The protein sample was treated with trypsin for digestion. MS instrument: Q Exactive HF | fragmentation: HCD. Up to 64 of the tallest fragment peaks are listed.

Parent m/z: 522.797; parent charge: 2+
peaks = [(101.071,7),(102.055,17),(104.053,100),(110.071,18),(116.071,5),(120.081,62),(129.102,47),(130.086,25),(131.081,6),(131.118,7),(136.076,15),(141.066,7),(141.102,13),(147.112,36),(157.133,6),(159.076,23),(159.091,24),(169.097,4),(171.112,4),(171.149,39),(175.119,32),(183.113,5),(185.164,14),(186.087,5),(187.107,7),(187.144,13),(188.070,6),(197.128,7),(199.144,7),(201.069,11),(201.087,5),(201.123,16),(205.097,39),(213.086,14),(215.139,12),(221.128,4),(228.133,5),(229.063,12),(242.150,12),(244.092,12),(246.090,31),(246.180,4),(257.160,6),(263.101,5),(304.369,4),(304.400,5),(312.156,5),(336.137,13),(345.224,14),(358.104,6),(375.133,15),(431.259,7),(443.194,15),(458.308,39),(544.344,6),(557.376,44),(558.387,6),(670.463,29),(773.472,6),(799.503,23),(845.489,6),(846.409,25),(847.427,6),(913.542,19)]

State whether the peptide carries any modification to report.
Nope.

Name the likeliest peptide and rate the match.
MNELVLAVR (confidence 0.99)

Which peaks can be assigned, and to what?
m/z 175.119: y1
m/z 345.224: y3
m/z 458.308: y4
m/z 557.376: y5
m/z 670.463: y6
m/z 799.503: y7
m/z 913.542: y8
m/z 246.090: b2
m/z 375.133: b3
m/z 257.160: y2-NH3
m/z 229.063: b2-NH3
m/z 358.104: b3-NH3
m/z 102.055: imm E
m/z 104.053: imm M

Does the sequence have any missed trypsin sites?
Zero missed sites.

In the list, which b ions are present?
b2 and b3.

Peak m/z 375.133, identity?
What appears at m/z 375.133 is b3, namely the first 3 residues (MNE), charge 1+.

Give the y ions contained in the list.
y1, y3, y4, y5, y6, y7 and y8.